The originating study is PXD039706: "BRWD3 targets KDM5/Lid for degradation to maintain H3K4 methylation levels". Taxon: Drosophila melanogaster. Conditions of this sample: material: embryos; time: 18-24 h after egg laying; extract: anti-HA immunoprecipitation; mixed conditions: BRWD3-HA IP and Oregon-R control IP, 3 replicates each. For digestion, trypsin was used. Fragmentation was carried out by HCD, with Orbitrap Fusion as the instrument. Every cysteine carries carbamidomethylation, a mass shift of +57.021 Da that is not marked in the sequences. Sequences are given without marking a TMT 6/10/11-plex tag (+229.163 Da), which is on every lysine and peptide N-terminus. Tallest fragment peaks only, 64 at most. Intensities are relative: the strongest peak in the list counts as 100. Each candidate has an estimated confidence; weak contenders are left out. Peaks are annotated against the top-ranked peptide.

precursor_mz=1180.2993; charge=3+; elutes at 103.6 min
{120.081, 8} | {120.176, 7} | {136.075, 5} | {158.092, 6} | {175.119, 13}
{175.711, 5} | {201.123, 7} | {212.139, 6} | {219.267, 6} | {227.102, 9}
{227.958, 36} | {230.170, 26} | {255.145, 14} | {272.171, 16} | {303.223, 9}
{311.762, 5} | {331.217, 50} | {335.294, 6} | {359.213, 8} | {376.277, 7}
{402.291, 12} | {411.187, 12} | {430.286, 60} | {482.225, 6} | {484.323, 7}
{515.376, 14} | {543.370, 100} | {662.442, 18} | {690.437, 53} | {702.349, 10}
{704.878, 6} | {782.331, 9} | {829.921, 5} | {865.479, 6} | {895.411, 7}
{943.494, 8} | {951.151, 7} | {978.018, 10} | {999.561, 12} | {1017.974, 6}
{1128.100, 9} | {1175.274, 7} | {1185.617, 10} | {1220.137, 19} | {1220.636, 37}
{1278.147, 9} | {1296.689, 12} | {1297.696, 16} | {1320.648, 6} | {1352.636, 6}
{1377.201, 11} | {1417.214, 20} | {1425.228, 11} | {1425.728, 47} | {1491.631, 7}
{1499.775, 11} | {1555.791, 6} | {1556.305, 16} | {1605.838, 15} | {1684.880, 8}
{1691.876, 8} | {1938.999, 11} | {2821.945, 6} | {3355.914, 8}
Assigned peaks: 543.37 (b3), 430.29 (b2), 690.44 (b4), 331.22 (b1), 1220.64 (y21++ 13C), 230.17 (intact tag), 1220.14 (y21++), 662.44 (a4), 1297.70 (y11 13C), 272.17 (y2), 255.15 (y2-NH3), 515.38 (a3), 175.12 (y1), 411.19 (internal PPTD), 999.56 (y8), 402.29 (a2), 1296.69 (y11), 1425.23 (y25++), 978.02 (y16++), 227.10 (internal PE), 303.22 (a1), 120.08 (immonium F), 201.12 (internal LS), 484.32 (y4), 158.09 (y1-NH3), 482.23 (internal PPTDA), 136.08 (immonium Y)
Possible identities:
1. TVLFPPTDANGEIPELYRPAEWLSEVIPR (prob. 0.90)
PTMs: only the fixed ones
Formula: C161[13C]4H253N38[15N]O47
Mass error: +1.4 ppm
Cleavages seen: 11 of 28
Protein's organism: Drosophila melanogaster
Stretches of unproven order: P5-D8, A9-I13, P14-R18, P19-E21, W22-E25, V26-I27